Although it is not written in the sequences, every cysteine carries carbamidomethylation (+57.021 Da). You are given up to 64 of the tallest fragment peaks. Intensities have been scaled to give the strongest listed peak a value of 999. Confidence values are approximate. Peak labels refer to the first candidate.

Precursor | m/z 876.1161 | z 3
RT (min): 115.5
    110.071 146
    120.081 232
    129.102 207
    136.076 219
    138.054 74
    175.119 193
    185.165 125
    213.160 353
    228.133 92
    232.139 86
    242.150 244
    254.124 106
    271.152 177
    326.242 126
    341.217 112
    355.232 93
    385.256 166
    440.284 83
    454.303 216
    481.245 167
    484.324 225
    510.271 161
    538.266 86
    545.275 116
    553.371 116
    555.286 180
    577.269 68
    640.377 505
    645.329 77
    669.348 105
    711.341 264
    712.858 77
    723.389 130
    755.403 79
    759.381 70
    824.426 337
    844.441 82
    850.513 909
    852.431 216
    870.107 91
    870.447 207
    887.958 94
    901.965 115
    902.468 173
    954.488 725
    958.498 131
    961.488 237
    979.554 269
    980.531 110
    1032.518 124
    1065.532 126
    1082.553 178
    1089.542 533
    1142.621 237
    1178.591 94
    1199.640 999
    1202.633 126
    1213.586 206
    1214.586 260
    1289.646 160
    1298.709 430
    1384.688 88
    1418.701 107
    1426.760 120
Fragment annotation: {"1089.542": "y10", "824.426": "y7", "711.341": "y6", "242.150": "internal IGA", "961.488": "y8", "136.076": "imm Y", "852.431": "b8", "870.447": "p-NH3^3+", "175.119": "y1", "555.286": "b10^2+", "271.152": "b2", "902.468": "b17^2+ 13C", "481.245": "y8^2+", "1289.646": "y12", "110.071": "imm H", "958.498": "b18^2+", "723.389": "b7", "1202.633": "y11", "1032.518": "y9", "545.275": "y10^2+", "901.965": "b17^2+", "980.531": "b9", "1418.701": "y13", "254.124": "b2-NH3", "669.348": "b12^2+", "1178.591": "y22^2+", "887.958": "y16^2+", "870.107": "p-H2O^3+", "645.329": "y12^2+", "712.858": "b13^2+", "759.381": "y14^2+"}
Top candidate: NRPGNALEKEVESIGAHLNAYSTR
Certainty: very strong
Modifications: none
Chemical formula: C111H180N36O38
Monoisotopic mass: 2625.3259 Da
Mass error: +0.2 ppm
Share of listed intensity explained: 40%
Cleavages seen: 14 of 23
Protein match: Cytochrome b-c1 complex subunit 1, mitochondrial (Uqcrc1, Q9CZ13)
Position in protein: 103-126
Organism: Mus musculus
Further peaks fit a co-eluting peptide: VLIQVGYEPLPPTIGR (2+), giving b2 213.160, y2 232.139, b3 326.242, b4 454.303, b5 553.371, y6 640.377, y8 850.513, y9 979.554, y10 1142.621, y11 1199.640, y12 1298.709, y13 1426.760

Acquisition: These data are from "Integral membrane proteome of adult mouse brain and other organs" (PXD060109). This one is from Mus musculus. Sample conditions: genotype: wild type; material: lung; extract: integral membrane fraction (carbonate-extracted); time: adult. Proteins were proteolysed with trypsin.